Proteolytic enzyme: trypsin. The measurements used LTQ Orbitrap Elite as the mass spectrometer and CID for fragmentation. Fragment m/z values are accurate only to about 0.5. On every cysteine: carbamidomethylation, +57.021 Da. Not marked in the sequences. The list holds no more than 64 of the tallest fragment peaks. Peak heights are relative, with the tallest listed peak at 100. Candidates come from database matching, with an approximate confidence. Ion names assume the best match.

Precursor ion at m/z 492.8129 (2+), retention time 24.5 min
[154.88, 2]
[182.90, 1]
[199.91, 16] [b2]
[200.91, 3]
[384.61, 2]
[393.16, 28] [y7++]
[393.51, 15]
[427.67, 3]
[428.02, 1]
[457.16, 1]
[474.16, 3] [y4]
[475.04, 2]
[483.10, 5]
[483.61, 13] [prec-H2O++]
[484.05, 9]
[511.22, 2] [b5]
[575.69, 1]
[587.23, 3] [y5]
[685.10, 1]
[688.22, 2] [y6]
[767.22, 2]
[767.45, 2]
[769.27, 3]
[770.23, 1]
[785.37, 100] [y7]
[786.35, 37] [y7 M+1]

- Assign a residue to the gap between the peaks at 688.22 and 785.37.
  The difference is 97.15, which corresponds to proline (P), residue mass 97.05.

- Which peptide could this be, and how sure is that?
  AKPTLTVVR, probability 99%

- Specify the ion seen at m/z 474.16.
  The peak at m/z 474.16 is y4: the last 4 residues (TVVR), charge 1+.